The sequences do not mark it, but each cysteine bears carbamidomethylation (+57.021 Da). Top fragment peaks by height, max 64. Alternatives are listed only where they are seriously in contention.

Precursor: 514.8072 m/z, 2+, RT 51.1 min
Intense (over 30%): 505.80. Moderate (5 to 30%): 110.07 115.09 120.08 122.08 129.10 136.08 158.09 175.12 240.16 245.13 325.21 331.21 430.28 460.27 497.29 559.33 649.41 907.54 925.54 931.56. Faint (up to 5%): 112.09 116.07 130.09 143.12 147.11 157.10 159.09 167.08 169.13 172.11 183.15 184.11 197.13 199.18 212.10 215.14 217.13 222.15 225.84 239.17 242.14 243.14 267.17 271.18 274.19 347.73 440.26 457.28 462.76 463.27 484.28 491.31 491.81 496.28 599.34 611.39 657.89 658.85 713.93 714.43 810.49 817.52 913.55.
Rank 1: ISGIVEVVGR
Chance of being right: 30%
Next best: none found
Precursor neutral mass: 1027.600 Da
Matched peaks:
mz,ion
112.09,R-NH3 immonium
129.10,internal VG-CO
157.10,internal VG
158.09,y1-NH3
175.12,y1
331.21,y3
430.28,y4
505.80,precursor-H2O 2+
599.34,b6
810.49,y8-H2O

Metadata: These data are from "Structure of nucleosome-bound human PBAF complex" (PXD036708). Sample from Homo sapiens. Structural study of the recombinant 13-subunit human PBAF chromatin remodeling complex bound to an in vitro acetylated nucleosome in the ADP-BeF3 state. Cross-linking mass spectrometry of the PBAF-nucleosome complex supported cryo-EM model building; the three runs are repeat injections of one cross-linked sample. Recorded for this sample: strain: Expi293F; material: purified recombinant PBAF complex bound to acetylated nucleosome; treatment: DSS cross-linking with ADP-BeF3. The protein sample was treated with trypsin for digestion. The mass spectrometer used was Q Exactive, with HCD as the fragmentation method.